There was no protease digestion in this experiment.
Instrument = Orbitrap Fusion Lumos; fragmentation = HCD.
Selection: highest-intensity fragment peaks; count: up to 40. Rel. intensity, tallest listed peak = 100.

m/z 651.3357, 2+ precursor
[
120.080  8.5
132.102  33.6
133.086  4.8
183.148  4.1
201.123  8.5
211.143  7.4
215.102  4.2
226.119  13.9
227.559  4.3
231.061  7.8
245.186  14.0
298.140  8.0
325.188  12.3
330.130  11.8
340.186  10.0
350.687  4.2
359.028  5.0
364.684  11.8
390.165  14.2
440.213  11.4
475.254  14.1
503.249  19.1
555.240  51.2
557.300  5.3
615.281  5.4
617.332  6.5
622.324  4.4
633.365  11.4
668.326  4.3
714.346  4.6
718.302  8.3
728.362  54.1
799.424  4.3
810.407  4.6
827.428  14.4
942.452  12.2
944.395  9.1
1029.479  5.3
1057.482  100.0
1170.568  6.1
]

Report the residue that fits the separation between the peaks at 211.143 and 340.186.
Gap: 129.043 | Match: glutamate (E) | Residue mass: 129.043

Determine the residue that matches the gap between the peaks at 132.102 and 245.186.
The interval measures 113.084 and matches leucine or isoleucine (L/I), residue mass 113.084.

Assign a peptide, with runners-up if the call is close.
LPEYPQVDDLL (confidence 95%)

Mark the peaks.
b9 at 1057.482 | b6 at 728.362 | PQVDD internal at 555.240 | y1 at 132.102 | b4 at 503.249 | b7 at 827.428 | PEY internal at 390.165 | a4 at 475.254 | y2 at 245.186 | PQ internal at 226.119 | PQV internal at 325.188 | b8 at 942.452 | VDD internal at 330.130 | PQVD internal at 440.213 | b3 at 340.186 | DD internal at 231.061 | b2 at 211.143 | b10 at 1170.568 | PEYPQ internal at 615.281 | PEYPQV internal at 714.346 | b7-NH3 at 810.407 | y7 at 799.424 | PQVDDL internal at 668.326 | VD internal at 215.102 | a2 at 183.148